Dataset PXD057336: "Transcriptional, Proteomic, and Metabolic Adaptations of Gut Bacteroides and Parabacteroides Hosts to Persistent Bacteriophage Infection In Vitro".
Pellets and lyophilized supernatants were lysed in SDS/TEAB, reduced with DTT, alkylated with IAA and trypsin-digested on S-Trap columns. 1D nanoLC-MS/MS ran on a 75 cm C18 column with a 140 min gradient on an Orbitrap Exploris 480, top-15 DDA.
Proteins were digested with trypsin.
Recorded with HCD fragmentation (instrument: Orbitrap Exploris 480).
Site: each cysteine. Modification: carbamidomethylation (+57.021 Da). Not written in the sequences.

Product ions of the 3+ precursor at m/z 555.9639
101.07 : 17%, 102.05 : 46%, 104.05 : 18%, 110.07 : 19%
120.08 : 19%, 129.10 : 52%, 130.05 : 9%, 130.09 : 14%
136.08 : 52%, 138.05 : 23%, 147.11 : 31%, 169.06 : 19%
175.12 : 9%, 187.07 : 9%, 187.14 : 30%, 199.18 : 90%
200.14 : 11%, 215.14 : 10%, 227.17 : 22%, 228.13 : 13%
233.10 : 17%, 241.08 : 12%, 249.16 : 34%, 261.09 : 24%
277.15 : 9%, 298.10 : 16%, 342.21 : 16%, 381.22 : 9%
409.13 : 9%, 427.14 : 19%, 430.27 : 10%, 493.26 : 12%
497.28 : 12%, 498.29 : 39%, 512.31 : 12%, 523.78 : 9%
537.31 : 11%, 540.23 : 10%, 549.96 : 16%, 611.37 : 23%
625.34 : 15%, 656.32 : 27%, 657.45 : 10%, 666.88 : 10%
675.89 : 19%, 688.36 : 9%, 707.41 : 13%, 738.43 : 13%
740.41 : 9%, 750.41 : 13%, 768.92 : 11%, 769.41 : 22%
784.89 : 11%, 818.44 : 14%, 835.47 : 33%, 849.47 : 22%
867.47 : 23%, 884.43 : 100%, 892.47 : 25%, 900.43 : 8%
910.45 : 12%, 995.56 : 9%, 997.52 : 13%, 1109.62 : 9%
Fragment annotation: {"147.11": "y1", "497.28": "y4", "625.34": "y5", "738.43": "y6", "867.47": "y7", "995.56": "y8", "498.29": "y8++", "611.37": "y10++", "675.89": "y11++", "740.41": "y12++", "768.92": "y13++", "187.07": "b2", "129.10": "y1-H2O", "130.09": "y1-NH3", "666.88": "y11-H2O++", "169.06": "b2-H2O", "298.10": "b3-H2O", "427.14": "b4-H2O", "540.23": "b5-H2O", "910.45": "b8-H2O", "102.05": "a1", "549.96": "p-H2O+++", "101.07": "immonium Q", "110.07": "immonium H"}
Candidate: EGEELIKELQNHVK 0.99
Modified residues: none
Bond coverage: 10 of 13
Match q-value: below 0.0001
Measured neutral mass: 1664.870 Da
Order not fixed by the main ion series: N11-V13